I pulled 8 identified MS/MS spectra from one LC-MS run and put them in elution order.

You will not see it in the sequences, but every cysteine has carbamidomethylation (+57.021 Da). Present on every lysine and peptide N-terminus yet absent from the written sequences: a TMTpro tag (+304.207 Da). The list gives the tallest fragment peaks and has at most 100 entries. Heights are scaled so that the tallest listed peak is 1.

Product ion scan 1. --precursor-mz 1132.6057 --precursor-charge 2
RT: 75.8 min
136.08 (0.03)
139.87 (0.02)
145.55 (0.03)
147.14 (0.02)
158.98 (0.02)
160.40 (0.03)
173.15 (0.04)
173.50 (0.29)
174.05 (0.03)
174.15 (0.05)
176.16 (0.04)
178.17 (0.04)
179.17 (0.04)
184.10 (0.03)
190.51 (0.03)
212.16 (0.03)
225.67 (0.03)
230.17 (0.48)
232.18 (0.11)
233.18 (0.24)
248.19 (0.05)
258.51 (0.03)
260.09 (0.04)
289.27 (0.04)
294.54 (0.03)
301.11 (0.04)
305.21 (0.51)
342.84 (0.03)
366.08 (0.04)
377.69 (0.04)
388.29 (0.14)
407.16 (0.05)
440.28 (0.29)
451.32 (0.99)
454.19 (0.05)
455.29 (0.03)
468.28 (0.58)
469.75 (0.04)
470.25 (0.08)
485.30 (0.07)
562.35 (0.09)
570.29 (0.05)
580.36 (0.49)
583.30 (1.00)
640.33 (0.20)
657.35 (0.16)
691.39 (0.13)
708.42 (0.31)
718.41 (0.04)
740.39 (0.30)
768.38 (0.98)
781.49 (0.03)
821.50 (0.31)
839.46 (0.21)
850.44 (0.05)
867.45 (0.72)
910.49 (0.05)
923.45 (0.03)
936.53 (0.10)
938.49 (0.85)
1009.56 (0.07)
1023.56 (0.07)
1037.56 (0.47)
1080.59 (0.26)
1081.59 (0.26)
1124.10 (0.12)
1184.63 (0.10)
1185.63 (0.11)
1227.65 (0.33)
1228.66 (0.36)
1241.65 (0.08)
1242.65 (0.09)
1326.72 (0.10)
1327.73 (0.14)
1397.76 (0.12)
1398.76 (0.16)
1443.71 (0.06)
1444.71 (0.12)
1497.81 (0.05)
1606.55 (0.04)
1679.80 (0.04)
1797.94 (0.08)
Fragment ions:
451.32: y1
580.36: y2
708.42: y3
821.50: y4
936.53: y5
1023.56: y6
1080.59: y7
1227.65: y8
1326.72: y9
1397.76: y10
468.28: b1
583.30: b2
640.33: b3
768.38: b4
867.45: b5
938.49: b6
1037.56: b7
1184.63: b8
1241.65: b9
1443.71: b11
562.35: y2-H2O
691.39: y3-NH3
440.28: a1
740.39: a4
839.46: a5
910.49: a6
1009.56: a7
1124.10: p-NH3^2
260.09: GSD internal
301.11: DGQ internal
407.16: FGSD internal
136.08: Imm-Y
305.21: cleaved tag
1081.59: y7 isotope
1185.63: b8 isotope
1228.66: y8 isotope
1242.65: b9 isotope
1327.73: y9 isotope
1398.76: y10 isotope
Assignment: YDGQVAVFGSDLQEK, 99%
Mods: only the fixed ones
Calculated mass: 2263.1982 Da
Share of listed intensity explained: 79%
Cleavages seen: 14 of 14
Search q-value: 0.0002

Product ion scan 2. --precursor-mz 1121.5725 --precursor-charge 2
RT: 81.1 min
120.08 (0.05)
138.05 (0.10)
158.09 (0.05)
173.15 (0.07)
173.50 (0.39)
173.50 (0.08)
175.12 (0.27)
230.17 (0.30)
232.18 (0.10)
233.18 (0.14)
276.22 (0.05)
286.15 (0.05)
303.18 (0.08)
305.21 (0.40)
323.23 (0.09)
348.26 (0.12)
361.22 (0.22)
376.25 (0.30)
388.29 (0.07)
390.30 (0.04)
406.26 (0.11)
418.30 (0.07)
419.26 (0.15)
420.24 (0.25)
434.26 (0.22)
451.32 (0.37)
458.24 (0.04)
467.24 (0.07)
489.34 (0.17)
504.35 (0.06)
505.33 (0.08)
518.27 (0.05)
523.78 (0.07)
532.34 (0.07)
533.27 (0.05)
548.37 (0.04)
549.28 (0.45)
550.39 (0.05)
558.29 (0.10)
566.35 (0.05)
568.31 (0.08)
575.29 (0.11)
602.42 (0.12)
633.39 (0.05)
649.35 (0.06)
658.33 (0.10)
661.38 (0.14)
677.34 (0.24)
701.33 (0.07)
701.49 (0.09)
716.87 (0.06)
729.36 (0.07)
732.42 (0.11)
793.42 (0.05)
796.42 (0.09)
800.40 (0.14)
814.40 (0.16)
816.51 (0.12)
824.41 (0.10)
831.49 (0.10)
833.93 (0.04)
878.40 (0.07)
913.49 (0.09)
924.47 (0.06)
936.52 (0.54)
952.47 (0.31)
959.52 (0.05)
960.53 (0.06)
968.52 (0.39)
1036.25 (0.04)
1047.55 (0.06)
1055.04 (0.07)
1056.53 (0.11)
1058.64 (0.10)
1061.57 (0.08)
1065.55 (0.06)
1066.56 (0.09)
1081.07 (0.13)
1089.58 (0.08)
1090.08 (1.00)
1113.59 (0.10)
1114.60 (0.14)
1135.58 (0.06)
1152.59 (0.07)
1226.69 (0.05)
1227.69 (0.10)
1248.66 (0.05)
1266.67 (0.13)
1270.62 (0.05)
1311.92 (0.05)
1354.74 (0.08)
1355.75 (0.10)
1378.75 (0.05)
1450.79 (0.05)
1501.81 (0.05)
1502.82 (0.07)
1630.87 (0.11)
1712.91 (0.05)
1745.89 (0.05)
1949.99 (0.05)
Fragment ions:
175.12: y1
303.18: y2
518.27: y4
575.29: y5
434.26: b1
549.28: b2
677.34: b3
824.41: b4
952.47: b5
1065.55: b6
1152.59: b7
1378.75: b9
158.09: y1-NH3
286.15: y2-NH3
658.33: y6-CH4SO
729.36: y7-CH4SO
800.40: y8-CH4SO
913.49: y9-CH4SO
1113.59: y11-CH4SO
1226.69: y12-CH4SO
1354.74: y13-CH4SO
1501.81: y14-CH4SO
1047.55: b6-H2O
1502.82: b11-H2O
406.26: a1
649.35: a3
796.42: a4
924.47: a5
1089.58: p-CH4SO^2
120.08: Imm-F
305.21: cleaved tag
1114.60: y11-CH4SO isotope
1355.75: y13-CH4SO isotope
Assignment: EDQFQLSLLAAM(ox)GNTQR, 99%
Mods: oxidation on M12
Calculated mass: 2241.1384 Da
Share of listed intensity explained: 32%
Cleavages seen: 12 of 16
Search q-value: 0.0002
From protein: Coatomer subunit beta (Copb1, P23514)

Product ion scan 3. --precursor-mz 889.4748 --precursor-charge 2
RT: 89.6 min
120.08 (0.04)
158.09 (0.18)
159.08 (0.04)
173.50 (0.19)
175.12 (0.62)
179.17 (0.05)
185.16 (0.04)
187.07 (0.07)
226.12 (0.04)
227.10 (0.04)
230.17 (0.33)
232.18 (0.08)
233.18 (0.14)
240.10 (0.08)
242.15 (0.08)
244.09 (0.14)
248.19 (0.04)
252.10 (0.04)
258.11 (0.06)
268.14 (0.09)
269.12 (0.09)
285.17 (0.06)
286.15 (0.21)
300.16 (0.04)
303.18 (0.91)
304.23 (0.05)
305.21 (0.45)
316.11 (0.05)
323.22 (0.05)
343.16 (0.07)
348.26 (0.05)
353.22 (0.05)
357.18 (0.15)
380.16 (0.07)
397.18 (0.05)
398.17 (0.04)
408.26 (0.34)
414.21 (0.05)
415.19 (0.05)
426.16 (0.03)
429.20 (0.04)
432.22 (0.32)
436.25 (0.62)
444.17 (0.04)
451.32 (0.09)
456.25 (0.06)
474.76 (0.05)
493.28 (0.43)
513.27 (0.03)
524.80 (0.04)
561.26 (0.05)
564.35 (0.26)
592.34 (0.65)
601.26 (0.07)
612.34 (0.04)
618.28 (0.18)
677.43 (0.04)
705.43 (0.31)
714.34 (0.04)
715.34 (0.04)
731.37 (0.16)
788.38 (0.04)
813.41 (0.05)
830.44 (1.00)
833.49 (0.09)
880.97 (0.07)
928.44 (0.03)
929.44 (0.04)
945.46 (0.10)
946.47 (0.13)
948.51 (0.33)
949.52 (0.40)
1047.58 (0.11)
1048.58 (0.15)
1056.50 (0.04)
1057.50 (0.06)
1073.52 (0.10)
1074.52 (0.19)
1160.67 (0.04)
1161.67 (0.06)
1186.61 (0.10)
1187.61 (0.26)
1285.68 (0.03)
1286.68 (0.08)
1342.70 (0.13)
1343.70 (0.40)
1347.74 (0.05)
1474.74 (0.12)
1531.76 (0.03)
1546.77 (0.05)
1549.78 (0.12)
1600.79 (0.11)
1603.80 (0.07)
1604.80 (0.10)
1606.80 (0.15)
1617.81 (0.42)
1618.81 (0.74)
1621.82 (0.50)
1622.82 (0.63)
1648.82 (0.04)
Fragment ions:
175.12: y1
303.18: y2
432.22: y3
561.26: y4
618.28: y5
731.37: y6
830.44: y7
945.46: y8
1073.52: y9
1186.61: y10
1285.68: y11
1342.70: y12
436.25: b1
493.28: b2
592.34: b3
705.43: b4
833.49: b5
948.51: b6
1047.58: b7
1160.67: b8
158.09: y1-NH3
285.17: y2-H2O
286.15: y2-NH3
414.21: y3-H2O
415.19: y3-NH3
601.26: y5-NH3
714.34: y6-NH3
813.41: y7-NH3
928.44: y8-NH3
1056.50: y9-NH3
408.26: a1
564.35: a3
677.43: a4
159.08: GE-CO internal
187.07: GE internal
240.10: EQ-H2O internal
242.15: IQ internal
244.09: QD internal
258.11: EQ internal
300.16: LGE internal
316.11: GEE internal
343.16: QDV internal
357.18: IQD internal
429.20: LGEE internal
444.17: GEEQ internal
456.25: VIQD internal
305.21: cleaved tag
949.52: b6 isotope
Assignment: MGVIQDVLGEEQR, 99%
Mods: only the fixed ones
Calculated mass: 1776.9365 Da
Share of listed intensity explained: 59%
Cleavages seen: 12 of 12
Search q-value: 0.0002

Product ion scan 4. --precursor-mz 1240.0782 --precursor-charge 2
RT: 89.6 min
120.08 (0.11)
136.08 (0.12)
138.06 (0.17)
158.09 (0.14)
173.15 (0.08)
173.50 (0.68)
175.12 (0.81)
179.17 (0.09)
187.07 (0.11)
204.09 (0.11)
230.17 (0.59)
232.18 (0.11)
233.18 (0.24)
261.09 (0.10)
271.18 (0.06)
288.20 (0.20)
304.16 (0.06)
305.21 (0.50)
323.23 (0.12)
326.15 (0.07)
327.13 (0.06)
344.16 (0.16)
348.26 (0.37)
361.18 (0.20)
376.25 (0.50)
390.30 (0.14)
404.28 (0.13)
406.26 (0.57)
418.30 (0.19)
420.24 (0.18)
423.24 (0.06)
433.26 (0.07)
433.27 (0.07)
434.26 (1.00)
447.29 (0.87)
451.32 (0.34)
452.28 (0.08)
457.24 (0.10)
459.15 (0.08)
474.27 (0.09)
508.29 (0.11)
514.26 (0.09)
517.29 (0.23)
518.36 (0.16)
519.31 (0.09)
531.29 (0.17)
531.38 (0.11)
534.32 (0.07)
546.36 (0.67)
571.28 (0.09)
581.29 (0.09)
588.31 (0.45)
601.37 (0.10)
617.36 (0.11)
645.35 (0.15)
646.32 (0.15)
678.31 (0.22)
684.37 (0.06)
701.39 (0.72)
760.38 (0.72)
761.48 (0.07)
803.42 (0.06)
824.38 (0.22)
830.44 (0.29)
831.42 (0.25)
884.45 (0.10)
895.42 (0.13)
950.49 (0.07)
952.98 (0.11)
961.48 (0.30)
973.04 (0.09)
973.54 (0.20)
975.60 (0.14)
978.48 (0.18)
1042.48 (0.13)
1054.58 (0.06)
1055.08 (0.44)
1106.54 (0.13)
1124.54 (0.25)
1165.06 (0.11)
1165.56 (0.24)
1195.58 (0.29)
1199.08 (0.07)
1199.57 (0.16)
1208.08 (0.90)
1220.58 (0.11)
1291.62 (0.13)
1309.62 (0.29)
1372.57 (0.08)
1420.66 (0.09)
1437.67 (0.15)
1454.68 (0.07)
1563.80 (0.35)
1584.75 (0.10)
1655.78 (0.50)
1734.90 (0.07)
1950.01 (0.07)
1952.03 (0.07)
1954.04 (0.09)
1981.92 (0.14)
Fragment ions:
175.12: y1
304.16: y2
361.18: y3
474.27: y4
531.29: y5
588.31: y6
701.39: y7
830.44: y8
961.48: y9
1124.54: y10
1195.58: y11
1309.62: y12
1437.67: y13
1584.75: y14
1655.78: y15
434.26: b1
581.29: b2
824.38: b4
895.42: b5
1042.48: b6
158.09: y1-NH3
344.16: y3-NH3
457.24: y4-NH3
514.26: y5-NH3
571.28: y6-NH3
684.37: y7-NH3
1291.62: y12-H2O
1420.66: y13-NH3
1981.92: y18-CH4SO
517.29: b2-CH4SO
645.35: b3-CH4SO
760.38: b4-CH4SO
831.42: b5-CH4SO
978.48: b6-CH4SO
1106.54: b7-CH4SO
1220.58: b8-CH4SO
1454.68: b10-CH4SO
406.26: a1
1208.08: p-CH4SO^2
120.08: Imm-F
136.08: Imm-Y
305.21: cleaved tag
Assignment: EM(ox)QDAFQNAYMELGGLGER, 99%
Mods: oxidation on M2
Calculated mass: 2478.1480 Da
Share of listed intensity explained: 52%
Cleavages seen: 17 of 18
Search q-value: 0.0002
From protein: Sodium/potassium-transporting ATPase subunit alpha-2 (Atp1a2, P06686)

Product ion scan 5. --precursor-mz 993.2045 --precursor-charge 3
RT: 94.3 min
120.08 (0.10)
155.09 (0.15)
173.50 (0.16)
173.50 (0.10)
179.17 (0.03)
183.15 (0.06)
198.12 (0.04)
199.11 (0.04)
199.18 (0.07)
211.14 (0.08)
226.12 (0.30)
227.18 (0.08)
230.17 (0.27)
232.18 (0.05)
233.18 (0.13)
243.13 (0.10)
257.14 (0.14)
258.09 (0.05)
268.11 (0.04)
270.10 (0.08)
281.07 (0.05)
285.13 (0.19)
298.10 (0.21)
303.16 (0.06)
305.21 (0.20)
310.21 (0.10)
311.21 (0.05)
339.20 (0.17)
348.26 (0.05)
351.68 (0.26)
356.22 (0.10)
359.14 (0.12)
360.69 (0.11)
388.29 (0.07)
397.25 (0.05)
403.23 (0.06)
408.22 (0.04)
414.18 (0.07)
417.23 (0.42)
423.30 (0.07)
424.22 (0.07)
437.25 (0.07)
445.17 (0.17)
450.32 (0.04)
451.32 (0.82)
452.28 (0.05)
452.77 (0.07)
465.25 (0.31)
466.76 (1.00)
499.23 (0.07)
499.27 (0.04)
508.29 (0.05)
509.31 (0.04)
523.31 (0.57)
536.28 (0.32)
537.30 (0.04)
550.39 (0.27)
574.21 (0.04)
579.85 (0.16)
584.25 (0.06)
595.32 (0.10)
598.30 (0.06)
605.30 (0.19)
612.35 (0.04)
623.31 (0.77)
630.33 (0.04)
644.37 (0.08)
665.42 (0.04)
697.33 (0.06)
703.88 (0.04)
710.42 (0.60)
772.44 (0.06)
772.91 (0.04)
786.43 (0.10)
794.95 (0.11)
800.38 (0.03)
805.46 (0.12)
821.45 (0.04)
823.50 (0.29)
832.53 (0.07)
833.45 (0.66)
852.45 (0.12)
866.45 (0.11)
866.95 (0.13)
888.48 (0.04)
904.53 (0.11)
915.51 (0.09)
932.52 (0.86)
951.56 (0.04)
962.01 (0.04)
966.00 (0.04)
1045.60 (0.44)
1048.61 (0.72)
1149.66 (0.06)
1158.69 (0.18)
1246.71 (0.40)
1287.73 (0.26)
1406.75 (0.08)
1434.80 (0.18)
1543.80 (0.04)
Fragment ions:
451.32: y1
550.39: y2
710.42: y3
823.50: y4
951.56: y5
1048.61: y6
1149.66: y7
1246.71: y8
1406.75: y9
703.88: y9^2
1543.80: y10
465.25: b1
536.28: b2
623.31: b3
833.45: b5
932.52: b6
1045.60: b7
1158.69: b8
1287.73: b9
1434.80: b10
786.43: b11^2
866.45: b12^2
605.30: b3-H2O
437.25: a1
508.29: a2
595.32: a3
805.46: a5
904.53: a6
183.15: PL-CO internal
198.12: PQ-CO internal
199.11: PT internal
199.18: LL-CO internal
211.14: PL internal
226.12: PQ internal
227.18: LL internal
243.13: LE internal
257.14: FH-CO internal
258.09: CP internal
270.10: HC-CO internal
285.13: FH internal
298.10: HC internal
310.21: PLV internal
339.20: PQI internal
356.22: LLE internal
359.14: CPT internal
397.25: SPLV internal
414.18: EFH internal
423.30: PLVL internal
424.22: PTPQ internal
445.17: FHC internal
499.23: PQIC internal
537.30: PTPQI internal
574.21: EFHC internal
598.30: PQICV internal
665.42: PLVLLE internal
697.33: PTPQIC internal
120.08: Imm-F
305.21: cleaved tag
866.95: b12^2 isotope
Assignment: CASPLVLLEFHCPTPQICVK, 99%
Mods: only the fixed ones
Calculated mass: 2976.5885 Da
Share of listed intensity explained: 69%
Cleavages seen: 18 of 19
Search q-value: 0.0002
From protein: Choline transporter-like protein 2 (Slc44a2, B4F795)

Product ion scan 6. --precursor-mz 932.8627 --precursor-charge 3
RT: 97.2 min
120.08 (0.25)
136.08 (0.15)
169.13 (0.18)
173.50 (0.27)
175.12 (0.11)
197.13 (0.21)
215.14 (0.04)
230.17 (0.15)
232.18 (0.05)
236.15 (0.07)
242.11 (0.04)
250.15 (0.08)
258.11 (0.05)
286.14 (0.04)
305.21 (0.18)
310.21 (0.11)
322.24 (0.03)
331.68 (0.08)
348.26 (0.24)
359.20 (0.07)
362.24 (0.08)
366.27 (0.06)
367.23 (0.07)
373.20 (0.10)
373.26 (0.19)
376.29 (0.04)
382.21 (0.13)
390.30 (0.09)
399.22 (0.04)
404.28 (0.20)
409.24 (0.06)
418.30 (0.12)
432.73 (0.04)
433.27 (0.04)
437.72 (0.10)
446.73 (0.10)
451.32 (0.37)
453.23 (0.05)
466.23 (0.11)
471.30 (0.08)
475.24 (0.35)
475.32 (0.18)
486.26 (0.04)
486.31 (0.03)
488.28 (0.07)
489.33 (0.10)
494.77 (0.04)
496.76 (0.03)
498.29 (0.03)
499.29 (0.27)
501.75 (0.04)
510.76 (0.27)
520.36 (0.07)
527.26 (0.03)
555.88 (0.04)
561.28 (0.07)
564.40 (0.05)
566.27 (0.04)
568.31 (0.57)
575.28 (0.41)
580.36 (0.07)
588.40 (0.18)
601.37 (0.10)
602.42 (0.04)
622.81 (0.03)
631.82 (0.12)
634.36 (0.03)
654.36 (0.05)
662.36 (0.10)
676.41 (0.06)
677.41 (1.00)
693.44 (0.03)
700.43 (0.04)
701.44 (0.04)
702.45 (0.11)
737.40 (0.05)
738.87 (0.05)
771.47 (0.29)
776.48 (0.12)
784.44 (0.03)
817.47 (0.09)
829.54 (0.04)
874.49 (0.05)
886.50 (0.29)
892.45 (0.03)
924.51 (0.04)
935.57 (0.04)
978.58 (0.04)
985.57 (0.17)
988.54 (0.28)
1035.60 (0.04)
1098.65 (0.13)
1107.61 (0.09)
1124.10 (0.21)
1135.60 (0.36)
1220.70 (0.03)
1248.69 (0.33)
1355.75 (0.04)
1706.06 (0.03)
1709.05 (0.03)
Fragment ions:
451.32: y1
580.36: y2
677.41: y3
776.48: y4
978.58: y6
1035.60: y7
404.28: b1
475.32: b2
588.40: b3
702.45: b4
817.47: b5
874.49: b6
988.54: b7
1135.60: b8
1248.69: b9
376.29: a1
1107.61: a8
1220.70: a9
310.21: IPV internal
367.23: PVLG internal
399.22: TTVP internal
120.08: Imm-F
305.21: cleaved tag
Assignment: VALNDGNFIPVLGFGTTVPEK, 99%
Mods: only the fixed ones
Calculated mass: 2795.5719 Da
Share of listed intensity explained: 35%
Cleavages seen: 15 of 20
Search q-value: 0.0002
From protein: 3-alpha-hydroxysteroid dehydrogenase (Akr1c9, P23457)

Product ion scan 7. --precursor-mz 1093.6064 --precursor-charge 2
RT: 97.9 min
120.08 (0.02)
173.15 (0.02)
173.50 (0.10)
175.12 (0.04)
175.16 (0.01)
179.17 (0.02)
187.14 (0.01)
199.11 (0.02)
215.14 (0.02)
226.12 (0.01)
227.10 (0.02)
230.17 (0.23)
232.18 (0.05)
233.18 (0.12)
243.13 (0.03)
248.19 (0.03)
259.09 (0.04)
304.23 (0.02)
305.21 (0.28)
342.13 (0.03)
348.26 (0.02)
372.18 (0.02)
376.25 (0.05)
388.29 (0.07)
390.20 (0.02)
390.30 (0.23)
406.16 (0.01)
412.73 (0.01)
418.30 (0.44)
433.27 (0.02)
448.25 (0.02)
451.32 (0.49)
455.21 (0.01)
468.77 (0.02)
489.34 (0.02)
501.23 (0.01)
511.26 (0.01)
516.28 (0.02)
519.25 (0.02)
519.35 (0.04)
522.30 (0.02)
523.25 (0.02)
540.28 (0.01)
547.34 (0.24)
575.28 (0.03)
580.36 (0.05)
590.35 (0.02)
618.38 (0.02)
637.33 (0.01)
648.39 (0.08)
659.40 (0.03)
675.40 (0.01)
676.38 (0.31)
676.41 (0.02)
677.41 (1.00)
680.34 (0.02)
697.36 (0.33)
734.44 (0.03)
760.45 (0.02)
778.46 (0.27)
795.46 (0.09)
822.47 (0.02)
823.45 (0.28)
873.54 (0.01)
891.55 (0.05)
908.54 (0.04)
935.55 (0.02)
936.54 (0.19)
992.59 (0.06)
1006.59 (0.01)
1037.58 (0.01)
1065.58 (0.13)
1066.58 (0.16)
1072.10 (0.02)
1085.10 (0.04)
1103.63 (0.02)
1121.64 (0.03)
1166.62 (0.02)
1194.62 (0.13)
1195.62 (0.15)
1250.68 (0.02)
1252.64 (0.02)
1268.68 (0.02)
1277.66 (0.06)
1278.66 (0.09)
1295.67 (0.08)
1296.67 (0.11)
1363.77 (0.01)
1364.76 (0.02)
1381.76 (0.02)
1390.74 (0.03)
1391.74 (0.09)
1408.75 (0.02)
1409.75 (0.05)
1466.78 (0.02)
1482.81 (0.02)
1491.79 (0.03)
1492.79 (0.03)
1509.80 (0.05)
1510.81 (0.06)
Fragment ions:
451.32: y1
580.36: y2
677.41: y3
778.46: y4
891.55: y5
992.59: y6
1121.64: y7
1250.68: y8
1363.77: y9
418.30: b1
547.34: b2
676.38: b3
823.45: b4
936.54: b5
1065.58: b6
1194.62: b7
1295.67: b8
1408.75: b9
1509.80: b10
659.40: y3-H2O
760.45: y4-H2O
873.54: y5-H2O
1103.63: y7-H2O
1277.66: b8-H2O
1390.74: b9-H2O
1491.79: b10-H2O
390.30: a1
519.35: a2
648.39: a3
795.46: a4
908.54: a5
1037.58: a6
1166.62: a7
1085.10: p-NH3^2
187.14: TL-CO internal
199.11: TP internal
215.14: TL internal
227.10: PE internal
243.13: LE internal
259.09: EE internal
372.18: LEE internal
390.20: EFL internal
406.16: EEF internal
519.25: EEFL internal
120.08: Imm-F
305.21: cleaved tag
1066.58: b6 isotope
1195.62: b7 isotope
1278.66: b8-H2O isotope
1296.67: b8 isotope
1364.76: y9 isotope
1492.79: b10-H2O isotope
1510.81: b10 isotope
Assignment: IEEFLEETLTPEK, 99%
Mods: only the fixed ones
Calculated mass: 2185.2015 Da
Share of listed intensity explained: 76%
Cleavages seen: 12 of 12
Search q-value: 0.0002
From protein: Chloride intracellular channel protein 5 (Clic5, Q9EPT8)

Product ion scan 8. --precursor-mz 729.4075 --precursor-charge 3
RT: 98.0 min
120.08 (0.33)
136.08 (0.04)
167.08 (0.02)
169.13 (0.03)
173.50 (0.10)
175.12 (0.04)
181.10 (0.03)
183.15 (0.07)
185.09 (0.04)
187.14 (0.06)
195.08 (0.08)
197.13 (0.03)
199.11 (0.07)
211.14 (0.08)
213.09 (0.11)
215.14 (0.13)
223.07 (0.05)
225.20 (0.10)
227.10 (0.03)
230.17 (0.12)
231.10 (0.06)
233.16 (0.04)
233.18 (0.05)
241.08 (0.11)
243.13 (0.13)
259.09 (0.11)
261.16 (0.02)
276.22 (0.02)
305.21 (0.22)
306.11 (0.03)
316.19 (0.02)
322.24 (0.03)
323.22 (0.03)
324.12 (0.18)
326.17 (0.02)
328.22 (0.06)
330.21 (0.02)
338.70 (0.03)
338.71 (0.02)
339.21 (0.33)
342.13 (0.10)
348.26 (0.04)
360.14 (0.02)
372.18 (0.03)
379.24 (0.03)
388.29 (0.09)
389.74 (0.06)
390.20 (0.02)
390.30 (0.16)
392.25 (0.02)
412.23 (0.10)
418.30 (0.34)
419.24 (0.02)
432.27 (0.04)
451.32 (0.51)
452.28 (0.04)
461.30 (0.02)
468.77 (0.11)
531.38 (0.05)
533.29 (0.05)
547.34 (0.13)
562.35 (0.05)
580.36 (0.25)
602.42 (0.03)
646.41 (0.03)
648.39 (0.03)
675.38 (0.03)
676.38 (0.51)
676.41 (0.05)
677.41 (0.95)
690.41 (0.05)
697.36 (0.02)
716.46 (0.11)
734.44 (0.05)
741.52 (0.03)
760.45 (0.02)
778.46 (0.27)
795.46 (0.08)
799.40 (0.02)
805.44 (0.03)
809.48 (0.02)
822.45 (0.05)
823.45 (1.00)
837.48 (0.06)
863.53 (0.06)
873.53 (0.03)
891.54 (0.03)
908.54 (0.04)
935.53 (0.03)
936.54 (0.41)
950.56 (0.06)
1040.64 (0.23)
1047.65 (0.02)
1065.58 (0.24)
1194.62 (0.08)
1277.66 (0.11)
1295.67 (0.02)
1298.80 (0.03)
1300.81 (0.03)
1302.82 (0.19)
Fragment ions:
451.32: y1
580.36: y2
677.41: y3
339.21: y3^2
778.46: y4
389.74: y4^2
891.54: y5
418.30: b1
547.34: b2
676.38: b3
823.45: b4
936.54: b5
1065.58: b6
1194.62: b7
1295.67: b8
562.35: y2-H2O
330.21: y3-H2O^2
760.45: y4-H2O
873.53: y5-H2O
805.44: b4-H2O
1277.66: b8-H2O
390.30: a1
648.39: a3
795.46: a4
908.54: a5
181.10: TP-H2O internal
187.14: TL-CO internal
197.13: TL-H2O internal
199.11: TP internal
213.09: ET-H2O internal
215.14: TL internal
227.10: PE internal
231.10: ET internal
233.16: FL-CO internal
241.08: EE-H2O internal
243.13: LE internal
259.09: EE internal
261.16: FL internal
316.19: TLT internal
342.13: EET-H2O internal
360.14: EET internal
372.18: LEE internal
390.20: EFL internal
120.08: Imm-F
305.21: cleaved tag
Assignment: IEEFLEETLTPEK, 99%
Mods: only the fixed ones
Calculated mass: 2185.2015 Da
Share of listed intensity explained: 71%
Cleavages seen: 12 of 12
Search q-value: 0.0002
From protein: Chloride intracellular channel protein 5 (Clic5, Q9EPT8)

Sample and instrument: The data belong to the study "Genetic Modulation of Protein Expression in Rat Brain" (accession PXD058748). The origin of the sample is Rattus norvegicus. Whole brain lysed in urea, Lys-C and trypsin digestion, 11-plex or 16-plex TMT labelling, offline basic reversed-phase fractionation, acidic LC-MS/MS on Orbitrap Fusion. Enzyme used for proteolysis: trypsin. The instrument in this experiment was Orbitrap Fusion; ions were fragmented by HCD.